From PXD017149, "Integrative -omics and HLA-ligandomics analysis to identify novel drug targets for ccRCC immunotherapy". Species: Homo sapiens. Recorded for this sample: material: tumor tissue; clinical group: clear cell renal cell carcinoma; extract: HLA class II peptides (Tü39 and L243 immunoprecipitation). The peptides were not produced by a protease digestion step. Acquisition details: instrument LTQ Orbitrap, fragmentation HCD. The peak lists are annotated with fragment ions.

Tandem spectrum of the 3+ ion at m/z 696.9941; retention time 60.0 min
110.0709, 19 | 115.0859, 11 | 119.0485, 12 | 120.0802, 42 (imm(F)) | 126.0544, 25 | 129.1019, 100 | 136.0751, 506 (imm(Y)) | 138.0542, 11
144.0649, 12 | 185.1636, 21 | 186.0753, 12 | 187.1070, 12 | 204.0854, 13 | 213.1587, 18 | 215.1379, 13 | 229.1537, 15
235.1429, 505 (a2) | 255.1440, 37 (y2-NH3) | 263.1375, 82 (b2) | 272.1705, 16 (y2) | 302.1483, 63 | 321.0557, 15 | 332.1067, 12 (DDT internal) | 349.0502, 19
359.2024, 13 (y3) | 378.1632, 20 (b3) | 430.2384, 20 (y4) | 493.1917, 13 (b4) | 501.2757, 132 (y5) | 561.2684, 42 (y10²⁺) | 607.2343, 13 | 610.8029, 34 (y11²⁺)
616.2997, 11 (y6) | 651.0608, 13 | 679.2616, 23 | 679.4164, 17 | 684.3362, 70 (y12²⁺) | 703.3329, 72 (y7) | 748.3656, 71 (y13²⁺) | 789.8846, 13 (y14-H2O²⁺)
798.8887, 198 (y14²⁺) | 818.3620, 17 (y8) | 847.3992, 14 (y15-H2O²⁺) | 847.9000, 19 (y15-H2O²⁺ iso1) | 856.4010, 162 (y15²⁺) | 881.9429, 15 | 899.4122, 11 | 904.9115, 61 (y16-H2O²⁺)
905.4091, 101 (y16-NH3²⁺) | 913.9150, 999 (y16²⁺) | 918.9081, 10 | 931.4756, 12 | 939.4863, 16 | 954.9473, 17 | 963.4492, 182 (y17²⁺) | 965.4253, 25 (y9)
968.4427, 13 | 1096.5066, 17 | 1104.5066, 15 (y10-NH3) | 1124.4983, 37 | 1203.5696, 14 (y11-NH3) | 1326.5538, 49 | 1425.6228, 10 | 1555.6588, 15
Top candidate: YVDDTQFVRFDSDAASPR
Probability correct: 99%
Modified residues: none | Formula: C91H133N25O32 | Theoretical neutral mass: 2087.9548 Da | Precursor mass error: +2.7 ppm | Matched intensity: 84% | Neutral mass: 2087.960 Da | Stretches of unproven order: P17-R18